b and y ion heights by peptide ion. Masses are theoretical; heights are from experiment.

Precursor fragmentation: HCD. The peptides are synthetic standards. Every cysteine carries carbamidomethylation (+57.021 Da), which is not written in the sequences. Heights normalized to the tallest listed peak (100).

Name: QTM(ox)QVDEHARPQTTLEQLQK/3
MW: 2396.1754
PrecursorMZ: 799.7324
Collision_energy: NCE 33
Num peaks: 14
147.1128 59 y1
230.1135 20 b2
275.1714 52 y2
377.1489 38 b3
388.2554 21 y3
516.3140 20 y4
706.8964 35 y12 2+
775.4259 43 y13 2+
839.9472 36 y14 2+
897.4607 100 y15 2+
946.9949 48 y16 2+
1011.0242 27 y17 2+
1084.5419 13 y18 2+
1185.6473 23 y10

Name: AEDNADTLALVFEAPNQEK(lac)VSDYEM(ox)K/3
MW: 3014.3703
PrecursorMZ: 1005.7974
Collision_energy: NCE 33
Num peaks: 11
147.1128 100 y1
212.0990 59 y3 2+
294.1482 47 y2
501.1940 46 b5
586.2542 34 y4
778.3509 71 y12 2+
788.3131 94 y6
813.8694 46 y13 2+
887.3815 42 y7
1114.5396 34 b20 2+
1555.6945 71 y12

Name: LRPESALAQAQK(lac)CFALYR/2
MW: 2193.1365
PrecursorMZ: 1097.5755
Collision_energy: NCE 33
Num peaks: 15
175.1190 82 y1
270.1924 100 b2
338.1823 23 y2
451.2664 14 y3
496.2878 38 b4
522.3035 13 y4
583.3198 10 b5
654.3569 22 b6
669.3719 14 y5
767.4410 26 b7
838.4781 20 b8
966.5367 33 b9
1037.5739 23 b10
1165.6324 26 b11
1365.7485 24 b12

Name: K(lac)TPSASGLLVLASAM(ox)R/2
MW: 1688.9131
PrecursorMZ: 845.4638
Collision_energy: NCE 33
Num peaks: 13
175.1190 97 y1
302.1711 37 b2
480.2235 14 y4
551.2606 34 y5
664.3447 43 y6
694.8820 30 y14 2+
763.4131 42 y7
876.4971 35 y8
1046.6027 23 y10
1133.6348 30 y11
1204.6719 28 y12
1291.7039 26 y13
1388.7566 100 y14